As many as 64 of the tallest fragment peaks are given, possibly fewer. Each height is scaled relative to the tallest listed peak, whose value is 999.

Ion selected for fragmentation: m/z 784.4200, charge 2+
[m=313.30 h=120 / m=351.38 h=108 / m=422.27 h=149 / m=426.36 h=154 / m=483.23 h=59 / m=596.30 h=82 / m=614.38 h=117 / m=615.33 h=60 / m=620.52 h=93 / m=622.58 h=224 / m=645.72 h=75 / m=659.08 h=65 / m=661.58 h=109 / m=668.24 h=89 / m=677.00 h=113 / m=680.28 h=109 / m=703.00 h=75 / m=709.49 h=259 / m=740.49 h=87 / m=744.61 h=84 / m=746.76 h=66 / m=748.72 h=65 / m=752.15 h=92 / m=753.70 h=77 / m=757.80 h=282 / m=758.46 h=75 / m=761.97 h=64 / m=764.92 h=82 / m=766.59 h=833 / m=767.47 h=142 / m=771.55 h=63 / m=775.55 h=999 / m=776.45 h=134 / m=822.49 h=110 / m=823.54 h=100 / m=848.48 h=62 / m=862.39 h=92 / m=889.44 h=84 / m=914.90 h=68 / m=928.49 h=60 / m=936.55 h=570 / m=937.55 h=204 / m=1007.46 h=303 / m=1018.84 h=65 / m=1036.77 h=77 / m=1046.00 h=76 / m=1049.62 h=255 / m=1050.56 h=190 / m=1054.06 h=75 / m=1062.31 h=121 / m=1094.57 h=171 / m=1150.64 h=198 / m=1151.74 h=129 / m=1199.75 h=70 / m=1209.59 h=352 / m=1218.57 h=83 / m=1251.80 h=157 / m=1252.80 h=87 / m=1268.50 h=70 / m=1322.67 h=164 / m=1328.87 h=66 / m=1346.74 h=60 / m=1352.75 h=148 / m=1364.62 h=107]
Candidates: {"TNTTTINLSSIAFGK": "near certain, 99%"}
Modified residues: none
Precursor error: +0.1 ppm
Share of listed intensity explained: 43%
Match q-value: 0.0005
Stretches of unproven order: T1-N2, S9-I11, G14-K15
Assignments: 351.38 is y3, 422.27 is y4, 614.38 is b6-H2O, 677.00 is y13 2+, 709.49 is y7, 775.55 is precursor-H2O 2+, 822.49 is y8, 928.49 is b9-H2O, 936.55 is y9, 937.55 is y9 isotope, 1049.62 is y10, 1050.56 is y10 isotope, 1150.64 is y11, 1151.74 is y11 isotope, 1199.75 is b12-H2O, 1251.80 is y12, 1252.80 is y12 isotope, 1346.74 is b13-H2O, 1352.75 is y13, 1364.62 is b13

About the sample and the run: Species in the dataset: Bathymodiolus thermophilus and Bathymodiolus azoricus. Conditions of this sample: material: gill tissue. For digestion, trypsin was used. MS2 resolution: low (0.5 m/z tolerance).